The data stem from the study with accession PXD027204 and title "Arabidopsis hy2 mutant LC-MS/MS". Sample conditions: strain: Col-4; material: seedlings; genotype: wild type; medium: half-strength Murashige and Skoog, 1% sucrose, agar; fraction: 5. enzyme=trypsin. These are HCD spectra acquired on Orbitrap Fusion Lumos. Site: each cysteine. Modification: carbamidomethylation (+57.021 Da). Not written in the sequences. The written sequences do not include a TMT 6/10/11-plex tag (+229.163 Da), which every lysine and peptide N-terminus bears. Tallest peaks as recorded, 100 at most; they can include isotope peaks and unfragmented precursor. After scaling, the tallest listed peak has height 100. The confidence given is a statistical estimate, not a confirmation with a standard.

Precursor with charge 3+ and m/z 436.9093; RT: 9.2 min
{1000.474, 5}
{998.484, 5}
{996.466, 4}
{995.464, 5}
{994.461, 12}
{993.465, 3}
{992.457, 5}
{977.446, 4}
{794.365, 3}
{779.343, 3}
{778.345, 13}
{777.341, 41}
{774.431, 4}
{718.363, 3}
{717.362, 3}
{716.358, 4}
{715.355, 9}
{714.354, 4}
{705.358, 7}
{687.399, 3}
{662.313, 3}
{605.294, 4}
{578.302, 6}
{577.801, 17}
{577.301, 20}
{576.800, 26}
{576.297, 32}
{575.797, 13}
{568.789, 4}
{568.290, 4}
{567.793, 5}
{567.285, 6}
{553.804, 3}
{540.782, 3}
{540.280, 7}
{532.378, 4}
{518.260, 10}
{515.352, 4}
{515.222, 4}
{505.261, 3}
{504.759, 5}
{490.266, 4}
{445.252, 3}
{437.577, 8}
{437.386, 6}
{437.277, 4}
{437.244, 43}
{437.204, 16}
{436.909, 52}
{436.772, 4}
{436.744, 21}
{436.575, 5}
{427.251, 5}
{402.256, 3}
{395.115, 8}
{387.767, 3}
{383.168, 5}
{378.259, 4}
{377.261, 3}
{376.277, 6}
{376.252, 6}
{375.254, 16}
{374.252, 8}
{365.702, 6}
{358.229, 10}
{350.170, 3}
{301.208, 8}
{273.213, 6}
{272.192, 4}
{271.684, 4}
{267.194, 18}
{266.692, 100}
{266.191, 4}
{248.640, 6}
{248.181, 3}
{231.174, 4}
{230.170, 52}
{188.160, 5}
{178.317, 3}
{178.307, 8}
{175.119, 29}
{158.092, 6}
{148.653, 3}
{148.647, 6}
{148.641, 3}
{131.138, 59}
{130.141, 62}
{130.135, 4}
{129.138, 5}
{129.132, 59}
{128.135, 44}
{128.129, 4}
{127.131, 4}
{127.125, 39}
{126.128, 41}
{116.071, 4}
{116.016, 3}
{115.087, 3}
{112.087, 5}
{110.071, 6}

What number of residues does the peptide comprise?
Length: 8 residues.

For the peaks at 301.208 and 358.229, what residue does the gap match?
The match is glycine (G): gap 57.021, residue mass 57.021.

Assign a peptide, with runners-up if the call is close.
AGCSGDKR (0.99)

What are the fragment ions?
- y(1) +R, 175.119
- y(2) +K, 532.378
- y(2)^2, 266.692
- y(7)^2, 504.759
- b(1) +A, 301.208
- b(2) +G, 358.229
- b(3) +C, 518.260
- b(4) +S, 605.294
- b(5) +G, 662.313
- b(6) +D, 777.341
- y(1)-NH3, 158.092
- y(2)-NH3, 515.352
- y(4)-NH3, 687.399
- y(5)-NH3, 774.431
- a(1), 273.213
- a(3), 490.266
- a(4), 577.301
- precursor^3, 436.909
- imm. R-NH3, 112.087
- whole tag, 230.170
- tag reporter, 126.128
- tag reporter, 127.125
- tag reporter, 127.131
- tag reporter, 128.129
- tag reporter, 128.135
- tag reporter, 129.132
- tag reporter, 129.138
- tag reporter, 130.135
- tag reporter, 130.141
- tag reporter, 131.138
- whole tag iso1, 231.174
- y(2)^2 iso1, 267.194
- precursor^3 iso1, 437.244
- precursor^3 iso2, 437.577
- y(7)^2 iso1, 505.261
- a(4) iso1, 578.302
- b(6) iso1, 778.345
- b(6) iso2, 779.343

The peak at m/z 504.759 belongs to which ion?
Assignment for m/z 504.759: y(7)^2, i.e. the last 7 residues (GCSGDKR), charge 2+.

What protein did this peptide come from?
Trifunctional UDP-glucose 4,6-dehydratase/UDP-4-keto-6-deoxy-D-glucose 3,5-epimerase/UDP-4-keto-L-rhamnose-reductase RHM3 (RHM3, Q9LH76), residues 371 to 378; number of other genes with the same peptide: 1.